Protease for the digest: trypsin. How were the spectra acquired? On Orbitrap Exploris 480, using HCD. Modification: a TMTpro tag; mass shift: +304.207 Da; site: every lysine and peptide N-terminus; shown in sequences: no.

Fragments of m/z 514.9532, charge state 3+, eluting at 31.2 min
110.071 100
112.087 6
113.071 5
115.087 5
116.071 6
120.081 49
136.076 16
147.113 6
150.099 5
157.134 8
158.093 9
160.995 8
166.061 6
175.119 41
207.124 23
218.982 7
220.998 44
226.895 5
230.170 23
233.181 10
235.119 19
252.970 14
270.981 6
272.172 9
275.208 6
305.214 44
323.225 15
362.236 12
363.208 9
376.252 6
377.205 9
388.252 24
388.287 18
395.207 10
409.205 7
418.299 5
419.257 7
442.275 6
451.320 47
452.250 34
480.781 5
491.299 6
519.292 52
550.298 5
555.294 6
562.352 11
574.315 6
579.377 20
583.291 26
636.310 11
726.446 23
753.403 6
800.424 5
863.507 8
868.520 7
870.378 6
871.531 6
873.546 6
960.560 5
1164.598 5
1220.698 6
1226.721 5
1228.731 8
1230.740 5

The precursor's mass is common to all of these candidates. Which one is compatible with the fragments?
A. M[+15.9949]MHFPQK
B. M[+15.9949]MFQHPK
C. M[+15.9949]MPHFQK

It is C, M[+15.9949]MPHFQK.

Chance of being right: 98%
Fragment matches:
ion	m/z
y1 +K	451.320
y2 +Q	579.377
y3 +F	726.446
y4 +H	863.507
y5 +P	960.560
y5^2	480.781
b1 +M[+15.9949]	452.250
b2 +M	583.291
b4^2 +PH	409.205
y2-17	562.352
b2-64	519.292
b4-64	753.403
a2	555.294
Imm-H	110.071
Imm-F	120.081
whole tag	305.214